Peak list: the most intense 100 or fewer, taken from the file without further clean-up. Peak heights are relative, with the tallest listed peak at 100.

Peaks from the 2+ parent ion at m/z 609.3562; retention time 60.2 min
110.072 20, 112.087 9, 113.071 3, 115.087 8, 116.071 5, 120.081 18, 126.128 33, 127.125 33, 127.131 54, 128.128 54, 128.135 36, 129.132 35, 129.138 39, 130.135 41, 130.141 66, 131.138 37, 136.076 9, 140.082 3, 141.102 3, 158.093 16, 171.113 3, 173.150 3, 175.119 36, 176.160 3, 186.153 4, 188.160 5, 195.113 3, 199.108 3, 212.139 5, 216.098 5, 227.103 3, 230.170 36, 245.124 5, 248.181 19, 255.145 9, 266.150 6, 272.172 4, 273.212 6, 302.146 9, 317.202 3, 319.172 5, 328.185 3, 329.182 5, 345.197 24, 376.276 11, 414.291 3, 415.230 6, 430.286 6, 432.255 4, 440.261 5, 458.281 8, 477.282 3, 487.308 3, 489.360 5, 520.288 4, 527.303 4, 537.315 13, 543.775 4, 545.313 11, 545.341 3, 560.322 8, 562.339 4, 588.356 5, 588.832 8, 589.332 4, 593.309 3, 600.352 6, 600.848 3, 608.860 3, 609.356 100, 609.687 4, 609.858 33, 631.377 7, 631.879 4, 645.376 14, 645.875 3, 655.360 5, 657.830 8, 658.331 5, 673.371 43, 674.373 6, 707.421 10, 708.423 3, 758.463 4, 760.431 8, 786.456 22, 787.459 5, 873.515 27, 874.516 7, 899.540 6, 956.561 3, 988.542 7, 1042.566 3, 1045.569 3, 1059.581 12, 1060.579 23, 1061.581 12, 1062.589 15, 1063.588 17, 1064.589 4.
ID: (+229.16)-DLSQILGSR
Confidence: confident, 99%
Could also be: none
Elemental formula: C49[13C]4H93N14[15N]O17
Calculated mass: 1216.6978 Da
Share of listed intensity explained: 71%
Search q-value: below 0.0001
Protein match: Dihydroxy-acid dehydratase (ilvD, Q31QL1)
Residues: 611-619
Species: Synechococcus elongatus
Observed mass: 1216.698 Da
Fragment annotation: 112.087 (imm R-NH3), 126.128 (reporter ion), 127.125 (reporter ion), 127.131 (reporter ion), 128.128 (reporter ion), 128.135 (reporter ion), 129.132 (reporter ion), 129.138 (reporter ion), 130.135 (reporter ion), 130.141 (reporter ion), 131.138 (reporter ion), 158.093 (y1-NH3+), 175.119 (y1+), 230.170 (intact tag), 245.124 (y2-NH3+), 302.146 (y3-NH3+), 317.202 (a1+), 319.172 (y3+), 329.182 (internal-LSQ), 345.197 (b1+), 415.230 (y4-NH3+), 430.286 (a2+), 432.255 (y4+), 458.281 (b2+), 527.303 (b3-H2O+), 545.313 (b3+), 545.341 (y5+), 600.352 (precursor-H2O++), 600.848 (precursor-H2O++ 13C), 609.356 (precursor++), 609.858 (precursor++ 13C), 645.376 (a4+), 655.360 (b4-H2O+), 673.371 (b4+), 674.373 (b4+ 13C), 758.463 (a5+), 760.431 (y7+), 786.456 (b5+), 787.459 (b5+ 13C), 873.515 (y8+), 874.516 (y8+ 13C), 899.540 (b6+), 956.561 (b7+)
Probable co-eluting peptide: (+229.16)-SLGTFRLDGIPPAPR [z=3] - 272.172 (y2+), 440.261 (y4+), 487.308 (b3+), 537.315 (y5+), 588.356 (b4+), 707.421 (y7+)

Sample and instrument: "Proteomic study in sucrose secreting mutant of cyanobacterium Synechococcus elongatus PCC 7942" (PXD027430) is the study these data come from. The sample under study is from Synechococcus elongatus PCC 7942 = FACHB-805. Digestion of the proteins employed trypsin. Tandem mass spectra were obtained on Q Exactive HF.